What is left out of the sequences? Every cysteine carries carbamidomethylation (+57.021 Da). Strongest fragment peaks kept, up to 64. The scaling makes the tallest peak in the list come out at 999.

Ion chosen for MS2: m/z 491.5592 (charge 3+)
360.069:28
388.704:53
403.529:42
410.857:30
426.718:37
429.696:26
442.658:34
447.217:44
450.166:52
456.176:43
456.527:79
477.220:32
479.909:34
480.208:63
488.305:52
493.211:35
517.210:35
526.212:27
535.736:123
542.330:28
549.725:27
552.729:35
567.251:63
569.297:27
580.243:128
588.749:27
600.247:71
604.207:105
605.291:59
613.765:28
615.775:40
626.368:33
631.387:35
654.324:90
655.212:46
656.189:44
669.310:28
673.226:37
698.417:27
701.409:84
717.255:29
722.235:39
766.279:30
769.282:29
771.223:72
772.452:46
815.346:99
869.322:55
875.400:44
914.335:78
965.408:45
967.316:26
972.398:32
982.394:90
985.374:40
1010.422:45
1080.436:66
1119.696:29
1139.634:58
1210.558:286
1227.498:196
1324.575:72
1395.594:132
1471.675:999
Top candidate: DFYHNAAAALEVK + an aluminium ion in place of three protons (+23.958 Da) (site open)
Chance of being right: 40%
Observed mass: 1471.656 Da
Ion assignments: 488.305 -> y4; 701.409 -> y7; 772.452 -> y8; 914.335 -> b8; 985.374 -> b9; 549.725 -> b10^2; 1227.498 -> b11; 1080.436 -> b10-H2O

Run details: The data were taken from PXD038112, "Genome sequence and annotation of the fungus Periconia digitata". The sample was prepared from Periconia digitata. Sample details: strain: Y3 (CNCM I-4278); material: mycelium. Digestion was done with trypsin. Measured on timsTOF Pro.